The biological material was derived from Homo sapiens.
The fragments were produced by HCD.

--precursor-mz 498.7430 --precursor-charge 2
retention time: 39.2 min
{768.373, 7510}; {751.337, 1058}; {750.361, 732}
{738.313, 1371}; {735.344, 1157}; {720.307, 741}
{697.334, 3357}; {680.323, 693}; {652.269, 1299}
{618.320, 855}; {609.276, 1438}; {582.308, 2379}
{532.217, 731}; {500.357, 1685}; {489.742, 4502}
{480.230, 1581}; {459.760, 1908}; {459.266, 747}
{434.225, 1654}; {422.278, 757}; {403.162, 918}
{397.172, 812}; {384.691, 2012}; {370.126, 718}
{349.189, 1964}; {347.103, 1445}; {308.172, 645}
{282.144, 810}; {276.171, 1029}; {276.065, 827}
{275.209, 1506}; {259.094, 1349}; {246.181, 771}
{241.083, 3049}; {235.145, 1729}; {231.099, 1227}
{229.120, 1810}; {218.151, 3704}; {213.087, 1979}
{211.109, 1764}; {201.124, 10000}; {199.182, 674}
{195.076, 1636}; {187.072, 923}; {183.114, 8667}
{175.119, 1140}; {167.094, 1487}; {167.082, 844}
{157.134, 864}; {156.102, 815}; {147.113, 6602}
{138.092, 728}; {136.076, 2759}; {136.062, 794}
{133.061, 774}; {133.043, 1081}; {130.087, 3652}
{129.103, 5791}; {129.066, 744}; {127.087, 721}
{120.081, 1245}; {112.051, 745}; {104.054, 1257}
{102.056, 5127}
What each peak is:
a1: 102.056
F immonium: 120.081
y1-H2O: 129.103
y1-NH3: 130.087
C(cam) immonium: 133.043
y1: 147.113
internal AD: 187.072
a2: 201.124
b2-H2O: 211.109
b2: 229.120
y2: 275.209
internal DC[+57.0215]: 276.065
internal FK: 276.171
b3-H2O: 282.144
internal ADC[+57.0215]: 347.103
y6²⁺: 384.691
b4-H2O: 397.172
y3: 422.278
y7²⁺: 434.225
parent-H2O²⁺: 489.742
y4: 582.308
y5: 697.334
y6-H2O: 750.361
y6: 768.373
Call: EVADC[+57.0215]FKK
ID confidence: 99%
Close rivals: none found
Modified residues: carbamidomethylation on C5 | Precursor mass error: -3.2 ppm | Intensity explained: 54% | Bonds covered: 7 of 7 | Protein: E3 SUMO-protein ligase RanBP2 (RANBP2, P49792) | Location: 3028-3035 | Species: Homo sapiens | Neutral mass: 995.471 Da